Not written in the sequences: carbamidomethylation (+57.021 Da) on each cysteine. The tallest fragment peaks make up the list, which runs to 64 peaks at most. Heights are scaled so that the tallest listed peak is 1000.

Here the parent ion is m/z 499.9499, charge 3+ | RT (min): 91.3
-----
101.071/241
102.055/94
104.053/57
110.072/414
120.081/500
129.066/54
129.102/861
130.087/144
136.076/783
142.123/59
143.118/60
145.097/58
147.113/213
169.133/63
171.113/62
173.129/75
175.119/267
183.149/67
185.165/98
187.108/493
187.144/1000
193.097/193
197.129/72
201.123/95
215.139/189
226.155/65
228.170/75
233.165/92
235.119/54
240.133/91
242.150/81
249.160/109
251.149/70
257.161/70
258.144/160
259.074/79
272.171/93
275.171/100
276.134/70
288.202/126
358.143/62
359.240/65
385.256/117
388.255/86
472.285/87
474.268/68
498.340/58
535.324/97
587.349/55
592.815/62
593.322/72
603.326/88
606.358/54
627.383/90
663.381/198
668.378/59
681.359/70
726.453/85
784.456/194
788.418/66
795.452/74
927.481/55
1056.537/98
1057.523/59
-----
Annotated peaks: y1 +K = 147.113 | y2 +Q = 275.171 | y3 +L = 388.255 | y4 +F = 535.324 | y5 +A = 606.358 | y6 +G = 663.381 | y8 +TY = 927.481 | y9 +E = 1056.537 | y10(2+) +K = 592.815 | b2 +TI = 215.139 | y1-H2O = 129.102 | y1-NH3 = 130.087 | y2-H2O = 257.161 | y2-NH3 = 258.144 | b2-H2O = 197.129 | b11-H2O(2+) = 603.326 | a2 = 187.144 | internal GA = 129.066 | internal VK = 228.170 | internal LQ = 242.150 | internal GAF = 276.134 | imm. Q = 101.071 | imm. E = 102.055 | imm. F = 120.081 | imm. Y = 136.076 | y10(2+) 13C = 593.322
Candidate sequences: {"TIVKETYGAFLQK": "very high"}
Modifications: none | Chemical formula: C70H112N16O20 | Calculated monoisotopic mass: 1496.8239 Da | Share of listed intensity explained: 58% | Backbone bonds with an ion: 10 of 12 | From protein: Exocyst complex component 7 (EXOC7, Q9UPT5) | Position in protein: 690-702 | Species: Homo sapiens | Residues whose order the peaks leave open: T1-I2, T6-Y7

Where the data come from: The sample comes from Homo sapiens. Sample details: strain: primary erythroid progenitor (CFU-E) cells; material: whole cell lysate; clinical group: healthy donor; treatment: unstimulated, growth factor deprived; method: label-free LC-MS/MS, Q Exactive. The digesting enzyme was trypsin. Precursor fragmentation: HCD.